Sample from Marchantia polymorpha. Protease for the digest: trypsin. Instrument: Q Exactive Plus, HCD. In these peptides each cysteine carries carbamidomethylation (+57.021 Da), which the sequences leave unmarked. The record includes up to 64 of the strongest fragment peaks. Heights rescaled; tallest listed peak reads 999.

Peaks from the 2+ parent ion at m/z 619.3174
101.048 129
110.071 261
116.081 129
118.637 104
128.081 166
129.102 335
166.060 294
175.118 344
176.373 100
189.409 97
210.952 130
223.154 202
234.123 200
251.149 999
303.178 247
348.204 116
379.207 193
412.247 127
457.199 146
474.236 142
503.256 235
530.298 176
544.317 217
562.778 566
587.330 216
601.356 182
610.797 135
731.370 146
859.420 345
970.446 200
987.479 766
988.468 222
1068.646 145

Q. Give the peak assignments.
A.
ion	m/z
y1 +R	175.118
y2 +Q	303.178
y4 +AE	503.256
y6 +ID	731.370
y7 +Q	859.420
y8 +Q	987.479
y9^2 +H	562.778
b2 +LH	251.149
b3 +Q	379.207
y8-NH3	970.446
a2	223.154
precursor-NH3^2	610.797
imm H	110.071

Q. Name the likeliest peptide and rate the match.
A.
1. LHQQIDAEQR: 0.99

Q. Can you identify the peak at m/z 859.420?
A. That peak, m/z 859.420, is y7: the last 7 residues (QIDAEQR), charge 1+.